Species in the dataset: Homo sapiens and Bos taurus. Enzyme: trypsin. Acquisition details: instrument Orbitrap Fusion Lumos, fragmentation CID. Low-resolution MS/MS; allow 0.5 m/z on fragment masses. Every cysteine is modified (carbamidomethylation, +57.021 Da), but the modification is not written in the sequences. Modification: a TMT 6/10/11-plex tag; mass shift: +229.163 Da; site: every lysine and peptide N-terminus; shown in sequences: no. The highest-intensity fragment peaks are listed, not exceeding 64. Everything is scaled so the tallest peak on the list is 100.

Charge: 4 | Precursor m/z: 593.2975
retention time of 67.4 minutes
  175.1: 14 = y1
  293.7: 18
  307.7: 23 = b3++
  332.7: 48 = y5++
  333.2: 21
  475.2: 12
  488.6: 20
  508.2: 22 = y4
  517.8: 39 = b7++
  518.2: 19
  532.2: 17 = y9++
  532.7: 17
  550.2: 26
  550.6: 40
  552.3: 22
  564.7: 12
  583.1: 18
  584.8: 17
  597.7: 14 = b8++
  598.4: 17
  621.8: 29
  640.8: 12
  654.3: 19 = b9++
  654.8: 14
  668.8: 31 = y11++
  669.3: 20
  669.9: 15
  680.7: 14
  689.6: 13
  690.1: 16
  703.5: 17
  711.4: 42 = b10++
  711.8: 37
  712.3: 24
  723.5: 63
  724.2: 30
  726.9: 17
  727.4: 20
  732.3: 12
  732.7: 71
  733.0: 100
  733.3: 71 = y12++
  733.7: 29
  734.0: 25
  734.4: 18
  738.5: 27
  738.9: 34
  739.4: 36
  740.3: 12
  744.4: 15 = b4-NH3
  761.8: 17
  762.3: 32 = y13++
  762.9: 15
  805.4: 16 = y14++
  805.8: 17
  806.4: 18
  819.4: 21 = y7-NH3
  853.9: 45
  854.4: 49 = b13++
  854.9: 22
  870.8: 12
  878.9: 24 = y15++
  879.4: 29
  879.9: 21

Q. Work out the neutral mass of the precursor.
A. Evaluating 4 × (m/z − 1.00728) gives 2369.161 Da.

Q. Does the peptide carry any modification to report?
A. No, there is none to report.

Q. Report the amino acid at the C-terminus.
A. Arginine, written R.

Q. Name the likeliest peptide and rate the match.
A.
- RVEFSGECLNLGDRGFER (almost certain)

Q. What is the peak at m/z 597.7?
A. Assignment for m/z 597.7: b8++, i.e. the first 8 residues (RVEFSGEC), charge 2+.

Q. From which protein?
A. Beta-crystallin B1 (CRYBB1, P07318, Bos taurus), residues 74 to 91.

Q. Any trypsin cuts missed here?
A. The missed-cleavage count is 2, with no cut after R1 and R14.

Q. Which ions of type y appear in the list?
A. y1, y4, y5, y9, y11, y12, y13, y14 and y15.